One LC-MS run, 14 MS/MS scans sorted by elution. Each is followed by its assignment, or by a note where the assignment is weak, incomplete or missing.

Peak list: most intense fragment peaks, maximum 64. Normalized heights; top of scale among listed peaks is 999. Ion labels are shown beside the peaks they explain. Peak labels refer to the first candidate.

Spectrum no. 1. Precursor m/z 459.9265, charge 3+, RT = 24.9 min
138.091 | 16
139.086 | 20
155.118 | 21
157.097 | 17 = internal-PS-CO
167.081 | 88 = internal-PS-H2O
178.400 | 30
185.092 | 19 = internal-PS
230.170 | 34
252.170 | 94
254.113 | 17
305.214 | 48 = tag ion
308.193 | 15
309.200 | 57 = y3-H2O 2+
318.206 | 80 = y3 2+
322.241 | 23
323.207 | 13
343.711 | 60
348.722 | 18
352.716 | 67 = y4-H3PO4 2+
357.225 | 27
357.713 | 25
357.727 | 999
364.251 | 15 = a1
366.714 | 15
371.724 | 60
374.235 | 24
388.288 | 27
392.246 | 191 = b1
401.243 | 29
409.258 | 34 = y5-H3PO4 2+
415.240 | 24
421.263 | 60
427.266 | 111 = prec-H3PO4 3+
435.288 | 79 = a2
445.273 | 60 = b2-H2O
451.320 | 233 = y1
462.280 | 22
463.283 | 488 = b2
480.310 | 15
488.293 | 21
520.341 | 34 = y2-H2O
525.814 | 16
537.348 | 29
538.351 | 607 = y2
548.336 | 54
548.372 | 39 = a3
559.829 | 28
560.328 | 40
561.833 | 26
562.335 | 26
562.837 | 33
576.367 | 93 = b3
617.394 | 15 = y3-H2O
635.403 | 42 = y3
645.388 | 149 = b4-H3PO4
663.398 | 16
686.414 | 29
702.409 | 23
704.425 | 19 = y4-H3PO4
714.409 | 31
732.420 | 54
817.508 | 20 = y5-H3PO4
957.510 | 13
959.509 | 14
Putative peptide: [+304.2071]-SALS[+79.9663]PSK[+304.2071] (0.99)
Modified residues: a TMTpro tag on the N-terminus, phosphorylation on S4 and a TMTpro tag on K7 | Bond coverage: 6 of 6 | Order not shown by the fragments: none

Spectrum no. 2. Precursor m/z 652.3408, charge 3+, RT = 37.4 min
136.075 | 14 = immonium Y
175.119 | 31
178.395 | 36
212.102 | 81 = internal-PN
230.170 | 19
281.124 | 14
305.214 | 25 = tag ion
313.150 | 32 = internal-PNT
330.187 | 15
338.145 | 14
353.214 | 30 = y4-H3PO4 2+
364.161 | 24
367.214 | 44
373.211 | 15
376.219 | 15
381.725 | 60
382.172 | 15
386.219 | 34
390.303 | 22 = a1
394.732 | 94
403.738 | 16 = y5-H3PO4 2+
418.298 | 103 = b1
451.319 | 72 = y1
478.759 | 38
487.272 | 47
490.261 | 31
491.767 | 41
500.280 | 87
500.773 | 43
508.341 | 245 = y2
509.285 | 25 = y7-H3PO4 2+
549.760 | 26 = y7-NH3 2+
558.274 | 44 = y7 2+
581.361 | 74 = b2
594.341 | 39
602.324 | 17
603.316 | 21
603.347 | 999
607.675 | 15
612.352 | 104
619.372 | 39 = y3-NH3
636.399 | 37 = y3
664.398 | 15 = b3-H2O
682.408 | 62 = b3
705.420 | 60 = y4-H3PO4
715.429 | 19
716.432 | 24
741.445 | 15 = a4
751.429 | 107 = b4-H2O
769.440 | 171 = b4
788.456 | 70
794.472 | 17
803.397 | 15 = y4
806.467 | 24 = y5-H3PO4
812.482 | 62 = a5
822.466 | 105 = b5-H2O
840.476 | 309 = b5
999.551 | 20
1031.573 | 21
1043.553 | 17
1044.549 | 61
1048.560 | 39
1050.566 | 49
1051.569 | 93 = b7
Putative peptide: [+304.2071]-LYTSAPNTS[+79.9663]QGK[+304.2071] (0.99)
Modified residues: a TMTpro tag on the N-terminus, phosphorylation on S9 and a TMTpro tag on K12 | Bond coverage: 10 of 11 | Order not shown by the fragments: P6-N7

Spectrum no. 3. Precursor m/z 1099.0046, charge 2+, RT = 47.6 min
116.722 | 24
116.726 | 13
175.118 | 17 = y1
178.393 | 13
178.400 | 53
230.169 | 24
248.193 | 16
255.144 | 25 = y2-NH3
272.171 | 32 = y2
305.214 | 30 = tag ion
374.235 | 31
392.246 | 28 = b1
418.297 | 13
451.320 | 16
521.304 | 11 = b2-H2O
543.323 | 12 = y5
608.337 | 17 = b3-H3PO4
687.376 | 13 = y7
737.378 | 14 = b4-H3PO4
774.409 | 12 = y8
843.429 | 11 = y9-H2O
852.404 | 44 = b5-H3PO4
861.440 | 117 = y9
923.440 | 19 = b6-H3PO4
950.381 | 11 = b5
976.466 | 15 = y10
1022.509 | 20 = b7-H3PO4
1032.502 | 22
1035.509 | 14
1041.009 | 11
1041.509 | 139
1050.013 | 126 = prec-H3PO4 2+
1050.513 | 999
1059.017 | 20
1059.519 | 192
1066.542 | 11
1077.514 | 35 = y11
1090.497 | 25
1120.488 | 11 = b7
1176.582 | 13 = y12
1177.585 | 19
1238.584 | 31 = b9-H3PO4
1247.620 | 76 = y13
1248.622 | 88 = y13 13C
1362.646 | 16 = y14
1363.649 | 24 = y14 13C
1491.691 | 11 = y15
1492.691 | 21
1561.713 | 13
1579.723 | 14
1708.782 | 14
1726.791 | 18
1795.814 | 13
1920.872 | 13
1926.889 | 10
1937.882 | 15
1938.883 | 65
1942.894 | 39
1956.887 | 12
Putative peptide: [+304.2071]-SFS[+79.9663]EDAVTDSSGSGTLPR (0.70) or [+304.2071]-S[+79.9663]FSEDAVTDSSGSGTLPR (0.30)
Positional isomers that this scan does not fully resolve.

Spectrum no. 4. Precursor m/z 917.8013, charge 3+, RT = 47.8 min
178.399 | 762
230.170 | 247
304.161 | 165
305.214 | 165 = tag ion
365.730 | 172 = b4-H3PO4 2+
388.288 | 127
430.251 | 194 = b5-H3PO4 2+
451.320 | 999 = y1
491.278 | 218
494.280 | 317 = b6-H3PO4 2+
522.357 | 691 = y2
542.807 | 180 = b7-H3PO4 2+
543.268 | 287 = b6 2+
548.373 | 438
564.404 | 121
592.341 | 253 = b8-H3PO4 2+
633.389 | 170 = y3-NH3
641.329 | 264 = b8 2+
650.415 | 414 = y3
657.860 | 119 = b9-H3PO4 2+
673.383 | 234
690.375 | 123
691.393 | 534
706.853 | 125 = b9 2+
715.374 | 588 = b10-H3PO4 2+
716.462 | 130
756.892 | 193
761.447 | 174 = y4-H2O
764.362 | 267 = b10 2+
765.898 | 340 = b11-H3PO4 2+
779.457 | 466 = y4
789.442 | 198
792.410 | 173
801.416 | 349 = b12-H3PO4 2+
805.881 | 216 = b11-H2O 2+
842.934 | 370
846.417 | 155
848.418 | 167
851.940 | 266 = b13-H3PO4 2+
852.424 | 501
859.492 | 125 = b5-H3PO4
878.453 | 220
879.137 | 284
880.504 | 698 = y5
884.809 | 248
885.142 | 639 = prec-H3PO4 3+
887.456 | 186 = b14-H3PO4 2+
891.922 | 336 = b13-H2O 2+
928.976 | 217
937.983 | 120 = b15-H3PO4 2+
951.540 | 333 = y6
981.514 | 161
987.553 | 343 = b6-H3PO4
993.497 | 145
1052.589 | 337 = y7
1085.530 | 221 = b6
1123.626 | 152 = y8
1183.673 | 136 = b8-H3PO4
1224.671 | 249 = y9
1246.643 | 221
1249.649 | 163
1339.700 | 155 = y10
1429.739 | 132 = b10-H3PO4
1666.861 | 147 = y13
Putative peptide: [+304.2071]-RSLS[+79.9663]EQPVMDTATATEQAK[+304.2071] (0.80) or [+304.2071]-RS[+79.9663]LSEQPVMDTATATEQAK[+304.2071] (0.20)
Positional isomers that this scan does not fully resolve.

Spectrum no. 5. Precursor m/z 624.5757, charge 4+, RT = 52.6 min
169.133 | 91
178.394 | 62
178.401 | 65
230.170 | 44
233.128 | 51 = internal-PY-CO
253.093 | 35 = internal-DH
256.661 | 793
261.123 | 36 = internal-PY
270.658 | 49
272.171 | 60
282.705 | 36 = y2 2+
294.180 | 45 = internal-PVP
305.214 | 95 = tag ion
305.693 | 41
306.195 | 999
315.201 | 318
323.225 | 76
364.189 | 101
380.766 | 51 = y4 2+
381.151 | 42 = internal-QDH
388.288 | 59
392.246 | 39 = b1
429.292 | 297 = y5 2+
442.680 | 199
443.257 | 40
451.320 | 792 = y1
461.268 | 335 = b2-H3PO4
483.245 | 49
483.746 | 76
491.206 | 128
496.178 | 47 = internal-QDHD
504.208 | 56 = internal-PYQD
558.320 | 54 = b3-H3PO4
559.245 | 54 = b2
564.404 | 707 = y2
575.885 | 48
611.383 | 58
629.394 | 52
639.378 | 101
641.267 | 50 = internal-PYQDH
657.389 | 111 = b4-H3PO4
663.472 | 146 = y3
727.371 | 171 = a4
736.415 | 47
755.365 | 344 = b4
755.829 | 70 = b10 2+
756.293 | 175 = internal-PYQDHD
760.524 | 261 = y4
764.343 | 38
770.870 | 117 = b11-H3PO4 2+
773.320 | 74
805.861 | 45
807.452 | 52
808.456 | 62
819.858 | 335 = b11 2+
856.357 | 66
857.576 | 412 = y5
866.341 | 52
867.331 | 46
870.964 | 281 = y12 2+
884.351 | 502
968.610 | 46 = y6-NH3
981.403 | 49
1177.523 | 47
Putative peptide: [+304.2071]-SS[+79.9663]PVPYQDHDQPPVLK[+304.2071] (0.98)
Modified residues: a TMTpro tag on the N-terminus, phosphorylation on S2 and a TMTpro tag on K16 | Bond coverage: 9 of 15 | Order not shown by the fragments: P3-V4, P5-D10

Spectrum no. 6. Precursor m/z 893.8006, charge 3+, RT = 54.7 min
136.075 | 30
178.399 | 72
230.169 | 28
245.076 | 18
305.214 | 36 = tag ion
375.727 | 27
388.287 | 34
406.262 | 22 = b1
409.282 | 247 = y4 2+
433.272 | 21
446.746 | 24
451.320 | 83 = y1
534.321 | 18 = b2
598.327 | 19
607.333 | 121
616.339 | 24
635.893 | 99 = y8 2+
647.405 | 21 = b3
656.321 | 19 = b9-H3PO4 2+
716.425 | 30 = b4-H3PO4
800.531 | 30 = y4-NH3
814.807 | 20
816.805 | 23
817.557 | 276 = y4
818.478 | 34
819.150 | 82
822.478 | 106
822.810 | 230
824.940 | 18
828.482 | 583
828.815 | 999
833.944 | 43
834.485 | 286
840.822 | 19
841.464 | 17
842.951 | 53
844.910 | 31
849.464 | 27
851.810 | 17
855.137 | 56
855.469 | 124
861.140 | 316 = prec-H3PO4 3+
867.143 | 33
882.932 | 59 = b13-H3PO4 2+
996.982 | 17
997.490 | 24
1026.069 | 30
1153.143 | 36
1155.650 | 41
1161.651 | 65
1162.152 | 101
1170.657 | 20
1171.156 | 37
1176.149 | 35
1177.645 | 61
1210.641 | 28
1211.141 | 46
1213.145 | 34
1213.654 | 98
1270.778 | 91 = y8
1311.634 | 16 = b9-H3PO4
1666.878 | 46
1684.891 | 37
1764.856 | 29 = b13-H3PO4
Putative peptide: [+304.2071]-TQLS[+79.9663]QGRSS[+79.9663]PQLDPLRK[+304.2071] (0.60) or [+304.2071]-TQLSQGRS[+79.9663]S[+79.9663]PQLDPLRK[+304.2071] (0.20) or [+304.2071]-TQLS[+79.9663]QGRS[+79.9663]SPQLDPLRK[+304.2071] (0.10)
Positional isomers that this scan does not fully resolve.

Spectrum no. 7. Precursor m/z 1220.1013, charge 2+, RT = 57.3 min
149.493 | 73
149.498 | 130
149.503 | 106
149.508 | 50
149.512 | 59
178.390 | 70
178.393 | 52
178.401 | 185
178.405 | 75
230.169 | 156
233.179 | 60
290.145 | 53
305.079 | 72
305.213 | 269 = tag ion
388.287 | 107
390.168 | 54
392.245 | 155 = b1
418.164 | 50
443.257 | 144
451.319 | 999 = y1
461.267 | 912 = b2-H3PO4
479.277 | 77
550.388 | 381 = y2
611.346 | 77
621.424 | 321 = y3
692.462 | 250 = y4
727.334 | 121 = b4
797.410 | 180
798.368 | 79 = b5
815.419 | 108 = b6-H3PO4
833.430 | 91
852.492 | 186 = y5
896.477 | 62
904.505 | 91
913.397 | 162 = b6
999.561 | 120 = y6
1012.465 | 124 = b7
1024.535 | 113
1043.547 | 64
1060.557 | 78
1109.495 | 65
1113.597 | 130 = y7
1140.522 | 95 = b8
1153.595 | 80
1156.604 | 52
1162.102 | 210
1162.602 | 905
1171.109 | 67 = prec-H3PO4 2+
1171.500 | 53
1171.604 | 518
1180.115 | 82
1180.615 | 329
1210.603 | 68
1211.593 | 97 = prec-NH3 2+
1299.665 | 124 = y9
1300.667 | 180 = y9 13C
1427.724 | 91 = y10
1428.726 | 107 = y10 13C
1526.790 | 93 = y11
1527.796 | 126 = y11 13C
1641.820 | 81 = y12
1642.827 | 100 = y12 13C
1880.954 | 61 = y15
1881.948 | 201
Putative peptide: [+304.2071]-SS[+79.9663]PAADVQGENFC[+57.0215]AAVK[+304.2071] (0.99)
Modified residues: a TMTpro tag on the N-terminus, phosphorylation on S2, carbamidomethylation on C13 and a TMTpro tag on K17 | Bond coverage: 14 of 16 | Order not shown by the fragments: P3-A4, G9-E10

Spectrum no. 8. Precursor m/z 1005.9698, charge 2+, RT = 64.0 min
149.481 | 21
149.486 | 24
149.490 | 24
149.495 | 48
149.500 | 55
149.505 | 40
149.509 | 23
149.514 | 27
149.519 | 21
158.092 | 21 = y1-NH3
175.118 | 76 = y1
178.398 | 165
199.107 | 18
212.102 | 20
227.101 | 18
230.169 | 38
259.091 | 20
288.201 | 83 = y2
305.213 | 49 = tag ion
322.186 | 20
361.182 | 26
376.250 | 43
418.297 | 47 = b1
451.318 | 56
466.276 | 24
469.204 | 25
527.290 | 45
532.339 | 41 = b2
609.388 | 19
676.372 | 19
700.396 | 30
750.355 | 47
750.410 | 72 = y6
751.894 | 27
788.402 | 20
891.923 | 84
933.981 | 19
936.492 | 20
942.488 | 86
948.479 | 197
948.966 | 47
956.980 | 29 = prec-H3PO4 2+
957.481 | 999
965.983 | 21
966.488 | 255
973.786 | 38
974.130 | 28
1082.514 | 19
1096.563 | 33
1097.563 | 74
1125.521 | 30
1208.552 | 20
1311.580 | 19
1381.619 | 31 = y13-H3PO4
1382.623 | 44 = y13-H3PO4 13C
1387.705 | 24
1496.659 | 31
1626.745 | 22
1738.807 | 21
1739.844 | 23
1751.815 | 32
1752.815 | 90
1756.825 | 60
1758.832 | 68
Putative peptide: [+304.2071]-LNSS[+79.9663]GSSEDSFVEIR (0.25) or [+304.2071]-LNSSGS[+79.9663]SEDSFVEIR (0.20) or [+304.2071]-LNSSGSS[+79.9663]EDSFVEIR (0.20) or [+304.2071]-LNS[+79.9663]SGSSEDSFVEIR (0.20)
Positional isomers that this scan does not fully resolve.

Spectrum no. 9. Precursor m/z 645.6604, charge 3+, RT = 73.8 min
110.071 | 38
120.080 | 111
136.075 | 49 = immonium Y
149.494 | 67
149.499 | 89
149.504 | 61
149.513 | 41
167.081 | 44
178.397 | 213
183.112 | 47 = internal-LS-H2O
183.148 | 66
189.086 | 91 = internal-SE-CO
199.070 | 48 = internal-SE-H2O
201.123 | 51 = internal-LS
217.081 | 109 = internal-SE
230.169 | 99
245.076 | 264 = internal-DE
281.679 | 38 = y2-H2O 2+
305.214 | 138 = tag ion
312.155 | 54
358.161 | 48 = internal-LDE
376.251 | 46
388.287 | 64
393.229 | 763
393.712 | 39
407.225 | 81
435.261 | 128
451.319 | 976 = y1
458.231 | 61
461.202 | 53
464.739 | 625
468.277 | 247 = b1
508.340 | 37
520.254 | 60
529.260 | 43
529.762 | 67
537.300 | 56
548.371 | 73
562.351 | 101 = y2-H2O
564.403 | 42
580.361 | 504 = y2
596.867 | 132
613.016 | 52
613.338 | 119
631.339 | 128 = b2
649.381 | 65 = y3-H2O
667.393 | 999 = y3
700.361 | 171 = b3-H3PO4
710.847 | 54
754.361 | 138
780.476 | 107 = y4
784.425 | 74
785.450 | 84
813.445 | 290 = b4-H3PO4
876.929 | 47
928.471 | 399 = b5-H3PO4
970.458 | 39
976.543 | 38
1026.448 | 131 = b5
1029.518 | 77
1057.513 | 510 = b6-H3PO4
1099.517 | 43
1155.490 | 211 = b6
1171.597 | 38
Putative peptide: [+304.2071]-YYS[+79.9663]LDELSEK[+304.2071] (0.99)
Modified residues: a TMTpro tag on the N-terminus, phosphorylation on S3 and a TMTpro tag on K10 | Bond coverage: 7 of 9 | Order not shown by the fragments: S3-D5

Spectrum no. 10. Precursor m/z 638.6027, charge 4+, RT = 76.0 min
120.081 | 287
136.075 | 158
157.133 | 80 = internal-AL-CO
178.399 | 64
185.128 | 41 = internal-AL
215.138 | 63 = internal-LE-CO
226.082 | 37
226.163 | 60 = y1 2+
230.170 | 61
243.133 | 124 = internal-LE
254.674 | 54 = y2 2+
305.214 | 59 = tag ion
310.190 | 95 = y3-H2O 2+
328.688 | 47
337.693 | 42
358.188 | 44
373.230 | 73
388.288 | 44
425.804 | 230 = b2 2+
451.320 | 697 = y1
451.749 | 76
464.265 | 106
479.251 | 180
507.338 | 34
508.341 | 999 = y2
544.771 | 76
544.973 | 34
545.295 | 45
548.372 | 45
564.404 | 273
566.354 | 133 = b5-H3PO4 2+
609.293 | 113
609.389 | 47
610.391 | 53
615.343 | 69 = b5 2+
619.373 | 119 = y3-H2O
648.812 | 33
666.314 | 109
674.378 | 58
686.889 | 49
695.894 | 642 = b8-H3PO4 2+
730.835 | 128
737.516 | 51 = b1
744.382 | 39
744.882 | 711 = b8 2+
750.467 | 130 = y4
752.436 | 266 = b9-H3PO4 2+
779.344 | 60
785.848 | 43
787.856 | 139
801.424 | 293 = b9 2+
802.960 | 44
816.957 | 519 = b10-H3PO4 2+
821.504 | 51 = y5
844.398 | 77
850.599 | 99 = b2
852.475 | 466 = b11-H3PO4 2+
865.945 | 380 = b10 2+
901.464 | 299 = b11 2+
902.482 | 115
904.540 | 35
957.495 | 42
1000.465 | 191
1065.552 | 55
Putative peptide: [+304.2071]-K[+304.2071]LPS[+79.9663]DSGDLEALEGK[+304.2071] (0.98)
Modified residues: a TMTpro tag on the N-terminus, a TMTpro tag on K1, phosphorylation on S4 and a TMTpro tag on K15 | Bond coverage: 9 of 14 | Order not shown by the fragments: P3-D5, S6-D8, L12-E13

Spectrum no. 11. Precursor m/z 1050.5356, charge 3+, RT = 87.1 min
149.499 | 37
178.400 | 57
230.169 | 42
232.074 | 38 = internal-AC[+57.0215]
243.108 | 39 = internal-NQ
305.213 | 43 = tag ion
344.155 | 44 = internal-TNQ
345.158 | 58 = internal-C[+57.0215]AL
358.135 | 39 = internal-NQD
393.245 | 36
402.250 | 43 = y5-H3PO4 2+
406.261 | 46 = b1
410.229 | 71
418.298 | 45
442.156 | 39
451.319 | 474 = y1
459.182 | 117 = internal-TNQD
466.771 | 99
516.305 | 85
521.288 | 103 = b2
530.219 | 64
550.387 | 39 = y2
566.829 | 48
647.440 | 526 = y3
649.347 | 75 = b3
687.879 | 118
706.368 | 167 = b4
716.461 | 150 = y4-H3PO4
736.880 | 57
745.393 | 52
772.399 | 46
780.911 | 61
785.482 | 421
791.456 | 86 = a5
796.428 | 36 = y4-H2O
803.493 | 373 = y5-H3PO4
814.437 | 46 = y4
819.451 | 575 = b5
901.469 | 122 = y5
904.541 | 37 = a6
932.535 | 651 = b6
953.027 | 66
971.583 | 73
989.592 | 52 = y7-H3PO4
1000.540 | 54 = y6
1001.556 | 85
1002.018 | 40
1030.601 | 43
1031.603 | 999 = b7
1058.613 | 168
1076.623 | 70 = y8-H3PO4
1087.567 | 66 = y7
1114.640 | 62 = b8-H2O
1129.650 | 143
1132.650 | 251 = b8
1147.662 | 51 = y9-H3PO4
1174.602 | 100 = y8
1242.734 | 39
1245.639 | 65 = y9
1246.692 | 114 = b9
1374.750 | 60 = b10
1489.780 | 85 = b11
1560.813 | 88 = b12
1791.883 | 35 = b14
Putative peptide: [+304.2071]-TDQGILVTNQDAC[+57.0215]ALASSVSS[+79.9663]PVK[+304.2071] (0.99)
Modified residues: a TMTpro tag on the N-terminus, carbamidomethylation on C13, phosphorylation on S21 and a TMTpro tag on K24 | Bond coverage: 22 of 23 | Order not shown by the fragments: C13-A14

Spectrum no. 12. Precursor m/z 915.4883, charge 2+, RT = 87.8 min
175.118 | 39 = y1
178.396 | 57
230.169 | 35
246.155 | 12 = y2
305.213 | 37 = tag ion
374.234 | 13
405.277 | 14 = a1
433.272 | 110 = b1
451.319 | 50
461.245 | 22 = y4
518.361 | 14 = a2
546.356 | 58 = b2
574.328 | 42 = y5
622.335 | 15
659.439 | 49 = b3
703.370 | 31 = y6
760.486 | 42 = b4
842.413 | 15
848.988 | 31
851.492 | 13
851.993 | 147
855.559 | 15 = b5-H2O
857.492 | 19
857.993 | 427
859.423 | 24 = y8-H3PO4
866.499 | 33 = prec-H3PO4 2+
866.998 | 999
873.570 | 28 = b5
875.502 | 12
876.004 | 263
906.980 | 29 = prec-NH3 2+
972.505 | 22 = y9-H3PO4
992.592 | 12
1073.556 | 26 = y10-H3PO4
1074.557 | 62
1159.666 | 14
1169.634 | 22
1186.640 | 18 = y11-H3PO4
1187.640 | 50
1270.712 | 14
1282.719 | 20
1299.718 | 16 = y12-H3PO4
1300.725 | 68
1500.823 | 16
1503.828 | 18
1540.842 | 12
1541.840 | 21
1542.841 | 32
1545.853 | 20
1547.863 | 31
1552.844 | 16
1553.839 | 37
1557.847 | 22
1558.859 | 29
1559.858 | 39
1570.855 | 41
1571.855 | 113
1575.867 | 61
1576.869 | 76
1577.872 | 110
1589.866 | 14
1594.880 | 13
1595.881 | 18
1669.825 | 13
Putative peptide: [+304.2071]-QLLTLSS[+79.9663]ELSQAR (0.55) or [+304.2071]-QLLTLS[+79.9663]SELSQAR (0.45)
Positional isomers that this scan does not fully resolve.

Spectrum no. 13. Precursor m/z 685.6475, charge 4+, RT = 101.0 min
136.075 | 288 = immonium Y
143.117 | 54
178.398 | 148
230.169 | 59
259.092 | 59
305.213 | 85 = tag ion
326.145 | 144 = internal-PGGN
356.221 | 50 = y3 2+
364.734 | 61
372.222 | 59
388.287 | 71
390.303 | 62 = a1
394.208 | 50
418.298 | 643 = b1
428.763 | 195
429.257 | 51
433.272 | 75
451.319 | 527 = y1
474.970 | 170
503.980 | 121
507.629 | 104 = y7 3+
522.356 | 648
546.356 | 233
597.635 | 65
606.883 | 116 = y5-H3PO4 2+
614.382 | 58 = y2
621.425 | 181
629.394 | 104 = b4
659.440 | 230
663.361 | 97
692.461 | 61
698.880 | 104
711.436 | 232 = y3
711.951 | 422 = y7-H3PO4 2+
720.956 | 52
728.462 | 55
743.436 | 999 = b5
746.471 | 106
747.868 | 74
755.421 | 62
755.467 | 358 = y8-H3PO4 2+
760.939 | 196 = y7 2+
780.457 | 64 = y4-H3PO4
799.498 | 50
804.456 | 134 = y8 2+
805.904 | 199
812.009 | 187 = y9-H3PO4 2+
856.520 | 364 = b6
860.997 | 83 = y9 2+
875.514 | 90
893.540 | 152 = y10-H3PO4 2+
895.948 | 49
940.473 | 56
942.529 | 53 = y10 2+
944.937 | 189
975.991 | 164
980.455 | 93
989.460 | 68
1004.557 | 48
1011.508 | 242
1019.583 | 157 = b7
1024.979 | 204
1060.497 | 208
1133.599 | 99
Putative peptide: [+304.2071]-IPGGNIYISPLK[+304.2071]S[+79.9663]PYK[+304.2071] (0.99)
Modified residues: a TMTpro tag on the N-terminus, a TMTpro tag on K12, phosphorylation on S13 and a TMTpro tag on K16 | Bond coverage: 10 of 15 | Order not shown by the fragments: P2-G4, P10-S13

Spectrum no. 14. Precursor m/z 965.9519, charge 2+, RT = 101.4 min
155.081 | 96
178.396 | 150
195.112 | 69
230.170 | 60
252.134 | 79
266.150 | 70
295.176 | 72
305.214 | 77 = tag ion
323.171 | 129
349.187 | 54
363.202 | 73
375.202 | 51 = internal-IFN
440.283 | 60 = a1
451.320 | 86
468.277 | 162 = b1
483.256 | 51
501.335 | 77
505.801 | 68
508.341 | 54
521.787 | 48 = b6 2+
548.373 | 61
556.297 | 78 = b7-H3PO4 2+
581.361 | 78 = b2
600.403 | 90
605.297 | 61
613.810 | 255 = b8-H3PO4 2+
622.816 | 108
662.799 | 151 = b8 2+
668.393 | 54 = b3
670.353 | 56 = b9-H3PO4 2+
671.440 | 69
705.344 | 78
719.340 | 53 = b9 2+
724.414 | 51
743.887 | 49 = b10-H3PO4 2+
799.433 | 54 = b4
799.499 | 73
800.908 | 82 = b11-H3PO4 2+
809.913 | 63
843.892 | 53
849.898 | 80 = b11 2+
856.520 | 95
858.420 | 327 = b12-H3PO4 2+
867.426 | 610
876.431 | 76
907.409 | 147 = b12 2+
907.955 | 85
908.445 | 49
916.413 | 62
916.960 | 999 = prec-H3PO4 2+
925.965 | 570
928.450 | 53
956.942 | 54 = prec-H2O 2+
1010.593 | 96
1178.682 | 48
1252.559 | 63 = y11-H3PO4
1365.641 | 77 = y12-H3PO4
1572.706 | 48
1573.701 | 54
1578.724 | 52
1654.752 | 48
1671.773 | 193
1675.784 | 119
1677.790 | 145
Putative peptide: [+304.2071]-YLSMSRS[+79.9663]DIFNDV (0.90) or [+304.2071]-YLSMS[+79.9663]RSDIFNDV (0.10)
Positional isomers that this scan does not fully resolve.
Modified residues: a TMTpro tag on the N-terminus and phosphorylation on S7 | Bond coverage: 9 of 12 | Order not shown by the fragments: S5-R6, S7-D8, F10-N11

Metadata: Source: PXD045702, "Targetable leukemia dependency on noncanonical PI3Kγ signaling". Sample species: Homo sapiens. Conditions of this sample: extract: phosphopeptide enrichment (Fe-NTA). Digestion: trypsin. Fragmentation by HCD; spectra measured on Orbitrap Fusion Lumos.